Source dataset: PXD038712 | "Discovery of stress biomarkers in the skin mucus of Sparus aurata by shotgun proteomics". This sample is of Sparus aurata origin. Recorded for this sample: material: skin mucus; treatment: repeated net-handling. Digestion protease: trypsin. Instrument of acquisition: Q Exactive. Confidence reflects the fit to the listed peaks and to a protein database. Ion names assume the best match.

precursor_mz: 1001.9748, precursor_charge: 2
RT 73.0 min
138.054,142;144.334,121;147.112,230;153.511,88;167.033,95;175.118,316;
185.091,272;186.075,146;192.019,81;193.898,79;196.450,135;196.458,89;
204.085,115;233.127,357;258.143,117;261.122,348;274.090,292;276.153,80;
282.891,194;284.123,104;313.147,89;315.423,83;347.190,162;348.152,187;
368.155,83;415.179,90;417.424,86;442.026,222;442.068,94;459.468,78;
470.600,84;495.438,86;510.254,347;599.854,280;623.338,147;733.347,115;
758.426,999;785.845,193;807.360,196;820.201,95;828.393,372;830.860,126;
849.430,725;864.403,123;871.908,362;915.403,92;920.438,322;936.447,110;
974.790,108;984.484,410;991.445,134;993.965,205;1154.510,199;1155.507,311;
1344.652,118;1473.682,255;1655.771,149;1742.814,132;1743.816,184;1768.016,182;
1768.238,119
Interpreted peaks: 147.112 -> y1, 276.153 -> y2, 347.190 -> y3, 510.254 -> y4, 623.338 -> y5, 849.430 -> y7, 1655.771 -> y14, 828.393 -> y14²⁺, 1742.814 -> y15, 871.908 -> y15²⁺, 920.438 -> y16²⁺, 261.122 -> b2, 348.152 -> b3, 1154.510 -> b10, 864.403 -> b15²⁺, 258.143 -> y2-H2O, 233.127 -> a2, 313.147 -> PSQ internal, 1743.816 -> y15+i
Peptide: YPSPSQDELHPEIYAEK
Chance of being right: 0.99
Mods: none
Molecular formula: C90H131N21O31
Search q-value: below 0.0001
Observed mass: 2001.935 Da
Order taken from the database: P4-H10, P11-E12